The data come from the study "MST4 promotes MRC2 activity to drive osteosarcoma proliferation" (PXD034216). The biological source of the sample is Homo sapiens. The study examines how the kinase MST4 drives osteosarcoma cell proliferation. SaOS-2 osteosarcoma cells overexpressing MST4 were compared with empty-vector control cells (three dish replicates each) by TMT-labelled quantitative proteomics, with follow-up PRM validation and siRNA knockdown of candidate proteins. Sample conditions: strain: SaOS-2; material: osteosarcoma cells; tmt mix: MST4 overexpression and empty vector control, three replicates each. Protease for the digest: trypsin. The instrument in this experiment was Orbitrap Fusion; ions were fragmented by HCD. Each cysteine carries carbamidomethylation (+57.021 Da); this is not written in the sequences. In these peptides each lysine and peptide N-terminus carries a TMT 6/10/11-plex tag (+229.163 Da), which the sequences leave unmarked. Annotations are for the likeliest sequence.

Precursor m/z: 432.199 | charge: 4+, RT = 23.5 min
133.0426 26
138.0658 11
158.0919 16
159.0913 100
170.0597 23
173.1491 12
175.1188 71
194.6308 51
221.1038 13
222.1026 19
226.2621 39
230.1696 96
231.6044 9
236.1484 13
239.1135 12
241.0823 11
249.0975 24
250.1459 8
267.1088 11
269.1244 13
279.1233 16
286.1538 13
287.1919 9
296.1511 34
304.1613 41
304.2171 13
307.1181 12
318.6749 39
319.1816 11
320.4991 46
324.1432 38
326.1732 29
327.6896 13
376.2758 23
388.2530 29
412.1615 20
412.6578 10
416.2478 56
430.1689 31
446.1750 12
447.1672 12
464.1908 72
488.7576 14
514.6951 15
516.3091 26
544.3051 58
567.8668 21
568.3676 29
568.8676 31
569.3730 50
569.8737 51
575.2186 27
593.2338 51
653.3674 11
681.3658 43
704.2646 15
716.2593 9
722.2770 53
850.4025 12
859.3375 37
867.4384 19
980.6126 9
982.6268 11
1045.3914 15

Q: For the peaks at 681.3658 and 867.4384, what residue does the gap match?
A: The separation is 186.0726, consistent with tryptophan (W) at residue mass 186.0793.

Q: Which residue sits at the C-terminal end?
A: Arginine (R).

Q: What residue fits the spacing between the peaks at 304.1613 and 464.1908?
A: Subtraction gives 160.0295, which matches the residue mass of cysteine (C) with carbamidomethylation (160.0306).

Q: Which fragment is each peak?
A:
175.1188 y_1
304.1613 y_2
464.1908 y_3
593.2338 y_4
722.2770 y_5
859.3375 y_6
430.1689 y_6++
416.2478 b_1
544.3051 b_2
681.3658 b_3
867.4384 b_4
158.0919 y_1-NH3
286.1538 y_2-H2O
447.1672 y_3-NH3
575.2186 y_4-H2O
704.2646 y_5-H2O
514.6951 y_7-NH3++
388.2530 a_1
516.3091 a_2
653.3674 a_3
239.1135 int(HE-CO)
249.0975 int(HE-H2O)
267.1088 int(HE)
296.1511 int(HW-CO)
324.1432 int(HW)
133.0426 immonium C(cam)
159.0913 immonium W
230.1696 cleaved tag

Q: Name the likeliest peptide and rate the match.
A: WQHWHEECER
Reliability: confident

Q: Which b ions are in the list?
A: b1, b2, b3 and b4.